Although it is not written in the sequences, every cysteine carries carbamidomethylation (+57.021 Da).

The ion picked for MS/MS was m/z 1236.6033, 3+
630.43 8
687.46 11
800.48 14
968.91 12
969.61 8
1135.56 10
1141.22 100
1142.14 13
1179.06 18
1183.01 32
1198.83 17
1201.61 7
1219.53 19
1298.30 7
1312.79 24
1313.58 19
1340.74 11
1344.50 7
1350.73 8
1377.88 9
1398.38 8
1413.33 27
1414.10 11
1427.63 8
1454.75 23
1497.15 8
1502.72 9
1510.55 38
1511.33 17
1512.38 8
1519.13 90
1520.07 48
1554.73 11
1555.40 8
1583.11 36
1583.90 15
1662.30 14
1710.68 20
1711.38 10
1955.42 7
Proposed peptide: SSLPSAGAPDAEFNPNTDHTRDN[Deamidated]AQSLILPQLSSR
Estimated confidence: likely
Alternative assignments: SSLPSAGAPDAEFNPNTDHTRDNAQ[Deamidated]SLILPQLSSR (long shot)
The site of the modification is ambiguous.
Protein match: Lengsin (Lgsn, Q7TT51); Location: 90-124; Organism: Rattus norvegicus; Precursor neutral mass: 3706.788 Da
Marked peaks (best match):
630.43 8 none
687.46 11 y6
800.48 14 y7
968.91 12 y17++
969.61 8 none
1135.56 10 none
1141.22 100 b22++ or y32+++
1142.14 13 none
1179.06 18 y33+++ or b34+++
1183.01 32 y21++
1198.83 17 b23++
1201.61 7 y34-H2O+++
1219.53 19 none
1298.30 7 b25++
1312.79 24 y12
1313.58 19 none
1340.74 11 none
1344.50 7 b14
1350.73 8 none
1377.88 9 y24++
1398.38 8 b27++
1413.33 27 y25++
1414.10 11 none
1427.63 8 y13
1454.75 23 b28++
1497.15 8 none
1502.72 9 none
1510.55 38 none
1511.33 17 none
1512.38 8 none
1519.13 90 y27++
1520.07 48 none
1554.73 11 y28++
1555.40 8 none
1583.11 36 y29++
1583.90 15 none
1662.30 14 y31++
1710.68 20 y32++
1711.38 10 none
1955.42 7 none

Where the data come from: The biological source of the sample is Rattus norvegicus. The peptides result from digestion with trypsin. Which instrument? LTQ Orbitrap Velos. Low-resolution MS/MS; allow 0.5 m/z on fragment masses.